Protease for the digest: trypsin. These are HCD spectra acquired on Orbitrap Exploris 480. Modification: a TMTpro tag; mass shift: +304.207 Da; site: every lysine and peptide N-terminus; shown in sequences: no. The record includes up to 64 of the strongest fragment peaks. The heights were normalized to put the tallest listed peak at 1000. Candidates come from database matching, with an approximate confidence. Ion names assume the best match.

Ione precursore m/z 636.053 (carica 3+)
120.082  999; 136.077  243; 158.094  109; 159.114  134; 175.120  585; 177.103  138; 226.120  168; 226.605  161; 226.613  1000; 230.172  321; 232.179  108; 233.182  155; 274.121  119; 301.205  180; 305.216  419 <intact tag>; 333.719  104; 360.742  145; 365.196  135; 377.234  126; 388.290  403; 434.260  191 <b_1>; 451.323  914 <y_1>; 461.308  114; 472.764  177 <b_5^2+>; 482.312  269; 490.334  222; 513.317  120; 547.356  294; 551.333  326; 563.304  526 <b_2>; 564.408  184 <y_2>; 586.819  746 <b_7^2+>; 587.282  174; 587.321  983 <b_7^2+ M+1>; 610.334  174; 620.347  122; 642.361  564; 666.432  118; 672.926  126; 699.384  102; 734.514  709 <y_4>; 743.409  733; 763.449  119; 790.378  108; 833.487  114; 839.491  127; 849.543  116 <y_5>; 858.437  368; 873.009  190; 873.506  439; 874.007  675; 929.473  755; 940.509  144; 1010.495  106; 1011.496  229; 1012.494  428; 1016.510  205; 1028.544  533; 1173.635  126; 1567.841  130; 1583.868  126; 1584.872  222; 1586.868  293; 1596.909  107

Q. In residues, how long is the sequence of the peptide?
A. Residues: 11.

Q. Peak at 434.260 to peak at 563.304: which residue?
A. The spacing comes out at 129.044. That corresponds to glutamate (E), residue mass 129.043.

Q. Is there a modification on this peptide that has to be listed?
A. None.

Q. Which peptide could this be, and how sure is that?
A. EEPQRLDGLLK (high)

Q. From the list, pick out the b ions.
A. b1, b2, b5 and b7.

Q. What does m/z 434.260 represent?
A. m/z: 434.260 | Ion: b_1 | Description: the first residue (E), charge 1+

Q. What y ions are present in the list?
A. y1, y2, y4 and y5.